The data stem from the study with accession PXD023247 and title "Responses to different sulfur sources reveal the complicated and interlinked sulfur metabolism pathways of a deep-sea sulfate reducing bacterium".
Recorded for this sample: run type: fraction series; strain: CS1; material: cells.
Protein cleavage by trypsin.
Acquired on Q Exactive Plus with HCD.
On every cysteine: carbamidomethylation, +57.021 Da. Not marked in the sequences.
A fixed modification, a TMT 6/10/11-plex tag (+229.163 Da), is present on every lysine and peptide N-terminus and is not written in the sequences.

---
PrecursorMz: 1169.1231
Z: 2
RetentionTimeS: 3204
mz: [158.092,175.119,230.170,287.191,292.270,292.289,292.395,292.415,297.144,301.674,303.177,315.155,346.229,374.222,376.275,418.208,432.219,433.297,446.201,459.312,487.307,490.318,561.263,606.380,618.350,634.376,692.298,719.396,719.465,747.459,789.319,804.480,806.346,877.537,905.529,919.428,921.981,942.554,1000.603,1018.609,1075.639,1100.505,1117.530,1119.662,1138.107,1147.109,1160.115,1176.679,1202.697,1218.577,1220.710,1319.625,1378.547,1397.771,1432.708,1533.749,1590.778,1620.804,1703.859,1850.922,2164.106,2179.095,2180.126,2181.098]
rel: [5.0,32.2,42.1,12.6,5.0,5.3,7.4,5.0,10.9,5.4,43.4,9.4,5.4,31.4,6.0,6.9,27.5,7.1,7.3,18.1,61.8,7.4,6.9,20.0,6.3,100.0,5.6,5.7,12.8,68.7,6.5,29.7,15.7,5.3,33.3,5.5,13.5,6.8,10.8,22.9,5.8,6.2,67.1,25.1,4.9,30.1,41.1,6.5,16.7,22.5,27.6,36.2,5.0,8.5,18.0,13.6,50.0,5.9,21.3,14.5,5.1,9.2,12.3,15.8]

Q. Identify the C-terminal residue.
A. R (arginine).

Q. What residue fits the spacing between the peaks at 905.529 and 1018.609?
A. A gap of 113.080 fits leucine or isoleucine (L/I), residue mass 113.084.

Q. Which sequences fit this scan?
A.
1. GSLFLGTLTTPTINMEEGAR	0.99

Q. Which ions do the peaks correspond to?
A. 158.092 (y1-NH3), 175.119 (y1), 230.170 (cleaved tag), 287.191 (b1), 303.177 (y3), 346.229 (a2), 374.222 (b2), 432.219 (y4), 459.312 (a3), 487.307 (b3), 561.263 (y5), 606.380 (a4), 634.376 (b4), 692.298 (y6), 719.465 (a5), 747.459 (b5), 789.319 (y7-NH3), 804.480 (b6), 806.346 (y7), 877.537 (a7), 905.529 (b7), 919.428 (y8), 1000.603 (b8-H2O), 1018.609 (b8), 1100.505 (y10-NH3), 1117.530 (y10), 1119.662 (b9), 1160.115 (prec-H2O²⁺), 1202.697 (b10-H2O), 1218.577 (y11), 1220.710 (b10), 1319.625 (y12), 1432.708 (y13), 1533.749 (y14), 1590.778 (y15), 1703.859 (y16), 1850.922 (y17)

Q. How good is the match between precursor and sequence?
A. Referenced to the computed m/z of 1169.1197, the error is +2.9 ppm.